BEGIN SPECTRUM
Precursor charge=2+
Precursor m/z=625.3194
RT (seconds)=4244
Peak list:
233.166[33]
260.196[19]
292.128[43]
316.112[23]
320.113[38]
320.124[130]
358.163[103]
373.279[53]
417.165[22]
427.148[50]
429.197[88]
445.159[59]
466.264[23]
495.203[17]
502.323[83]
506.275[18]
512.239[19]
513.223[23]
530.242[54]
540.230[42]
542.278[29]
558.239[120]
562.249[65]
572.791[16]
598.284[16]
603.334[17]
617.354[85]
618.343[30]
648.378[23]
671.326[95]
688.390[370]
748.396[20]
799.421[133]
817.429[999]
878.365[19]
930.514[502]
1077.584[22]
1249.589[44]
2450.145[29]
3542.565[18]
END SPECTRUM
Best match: DGFIEADEILK (prob. 0.99)
Theoretical neutral mass: 1248.6238 Da
Precursor mass error: +0.4 ppm
Matched intensity: 77%
Cleavages seen: 8 of 10
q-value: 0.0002
Stretches of unproven order: D1-G2, L10-K11
Fragment assignments: {"y2": 260.196, "a3": 292.128, "internal-EAD": 316.112, "b3": 320.124, "internal-DEI": 358.163, "y3": 373.279, "internal-IEAD": 429.197, "internal-EADE": 445.159, "y4": 502.323, "b5": 562.249, "y5": 617.354, "y6": 688.390, "y7-H2O": 799.421, "y7": 817.429, "y8": 930.514, "y9": 1077.584}

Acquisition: organism=Adineta vaga. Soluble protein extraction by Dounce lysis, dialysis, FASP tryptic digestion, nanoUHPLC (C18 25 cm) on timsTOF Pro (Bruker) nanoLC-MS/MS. The sample: material: whole animal soluble protein extract. The digestion used trypsin. Instrument = timsTOF Pro.